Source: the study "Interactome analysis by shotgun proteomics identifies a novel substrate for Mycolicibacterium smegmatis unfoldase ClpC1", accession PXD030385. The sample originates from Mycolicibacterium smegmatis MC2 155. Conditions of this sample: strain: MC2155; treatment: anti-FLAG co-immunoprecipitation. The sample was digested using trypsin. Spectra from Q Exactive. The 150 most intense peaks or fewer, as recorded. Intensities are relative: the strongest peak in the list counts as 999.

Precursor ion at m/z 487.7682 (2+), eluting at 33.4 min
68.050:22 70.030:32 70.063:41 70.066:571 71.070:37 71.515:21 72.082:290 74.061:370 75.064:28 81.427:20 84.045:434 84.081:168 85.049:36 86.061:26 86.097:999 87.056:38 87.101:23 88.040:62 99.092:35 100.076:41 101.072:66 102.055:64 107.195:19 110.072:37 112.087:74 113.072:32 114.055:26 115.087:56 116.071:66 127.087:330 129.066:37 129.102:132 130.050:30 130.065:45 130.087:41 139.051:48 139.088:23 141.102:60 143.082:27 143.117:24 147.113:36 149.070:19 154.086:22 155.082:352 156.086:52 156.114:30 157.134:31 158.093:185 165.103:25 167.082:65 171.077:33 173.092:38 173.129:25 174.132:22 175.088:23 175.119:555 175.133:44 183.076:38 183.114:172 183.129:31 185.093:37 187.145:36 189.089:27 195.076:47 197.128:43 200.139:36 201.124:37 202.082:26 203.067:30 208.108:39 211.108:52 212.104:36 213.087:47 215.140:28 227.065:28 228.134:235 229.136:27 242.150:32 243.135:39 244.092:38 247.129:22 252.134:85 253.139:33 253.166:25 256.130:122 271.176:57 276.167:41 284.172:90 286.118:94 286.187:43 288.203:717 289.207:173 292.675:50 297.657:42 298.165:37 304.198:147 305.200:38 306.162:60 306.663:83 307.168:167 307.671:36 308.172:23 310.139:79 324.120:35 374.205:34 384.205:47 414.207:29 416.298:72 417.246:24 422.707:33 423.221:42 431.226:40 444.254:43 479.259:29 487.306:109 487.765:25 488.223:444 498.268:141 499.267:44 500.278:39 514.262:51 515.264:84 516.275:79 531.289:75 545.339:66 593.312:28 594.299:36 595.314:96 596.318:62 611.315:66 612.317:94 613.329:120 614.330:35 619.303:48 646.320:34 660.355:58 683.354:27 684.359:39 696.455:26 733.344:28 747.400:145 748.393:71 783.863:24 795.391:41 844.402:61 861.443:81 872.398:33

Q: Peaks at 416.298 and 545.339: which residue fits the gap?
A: The spacing comes out at 129.041. That corresponds to glutamate (E), residue mass 129.043.

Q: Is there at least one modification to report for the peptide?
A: No modification to report.

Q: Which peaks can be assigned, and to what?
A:
84.045: immonium E-H2O
84.081: immonium K-NH3
85.049: immonium E-H2O isotope
86.097: immonium L/I
87.056: immonium N
87.101: immonium L/I isotope
88.040: immonium D
102.055: immonium E
112.087: immonium R-NH3
129.102: y1-H2O
130.087: y1-NH3
147.113: y1
200.139: a2
211.108: b2-NH3
228.134: b2
229.136: b2 isotope
286.187: y2-NH3
374.205: y6++
416.298: y3
422.707: y7-NH3++
431.226: y7++
479.259: parent-NH3++
487.765: parent++
545.339: y4
747.400: y6
861.443: y7

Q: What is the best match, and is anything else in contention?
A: LNSDELRK
Confidence in the match: confident, 98%

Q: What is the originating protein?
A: HBHA-like protein (MSMEG_0919, Q3I5Q7), residues 77 to 84.

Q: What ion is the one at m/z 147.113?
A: It is y1 at m/z 147.113: the last residue (K), charge 1+.